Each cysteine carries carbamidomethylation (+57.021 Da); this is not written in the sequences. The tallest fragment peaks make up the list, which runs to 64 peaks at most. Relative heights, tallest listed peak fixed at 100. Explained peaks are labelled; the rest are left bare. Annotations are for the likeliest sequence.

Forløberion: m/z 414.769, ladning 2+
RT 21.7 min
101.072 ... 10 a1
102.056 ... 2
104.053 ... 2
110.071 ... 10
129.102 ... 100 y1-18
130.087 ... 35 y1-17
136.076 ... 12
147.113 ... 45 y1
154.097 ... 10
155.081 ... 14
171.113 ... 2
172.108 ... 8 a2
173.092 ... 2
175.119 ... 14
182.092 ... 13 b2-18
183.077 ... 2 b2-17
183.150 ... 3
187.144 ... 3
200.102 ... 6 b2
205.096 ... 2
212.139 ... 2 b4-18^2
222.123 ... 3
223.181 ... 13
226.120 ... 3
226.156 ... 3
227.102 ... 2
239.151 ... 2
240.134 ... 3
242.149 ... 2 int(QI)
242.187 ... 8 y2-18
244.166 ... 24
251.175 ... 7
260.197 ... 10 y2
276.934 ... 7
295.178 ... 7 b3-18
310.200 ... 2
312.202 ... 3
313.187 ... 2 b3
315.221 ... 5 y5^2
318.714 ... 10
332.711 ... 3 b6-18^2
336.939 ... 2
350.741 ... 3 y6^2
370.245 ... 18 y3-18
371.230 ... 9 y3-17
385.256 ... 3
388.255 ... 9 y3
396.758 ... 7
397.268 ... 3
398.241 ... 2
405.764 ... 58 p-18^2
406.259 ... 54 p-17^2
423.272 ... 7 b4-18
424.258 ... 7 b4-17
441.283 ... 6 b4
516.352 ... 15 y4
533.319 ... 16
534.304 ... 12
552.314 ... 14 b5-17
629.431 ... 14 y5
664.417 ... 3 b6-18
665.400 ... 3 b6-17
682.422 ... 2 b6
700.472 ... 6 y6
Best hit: QALKQIK, confident
Modifications: none | Share of listed intensity explained: 70% | Bonds covered: 6 of 6

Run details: The sample originates from Homo sapiens. Sample conditions: run type: fraction series; material: kidney cortex biopsy, pooled; fraction: gel slice 08. Proteins were digested with trypsin. These spectra were measured on Q Exactive HF.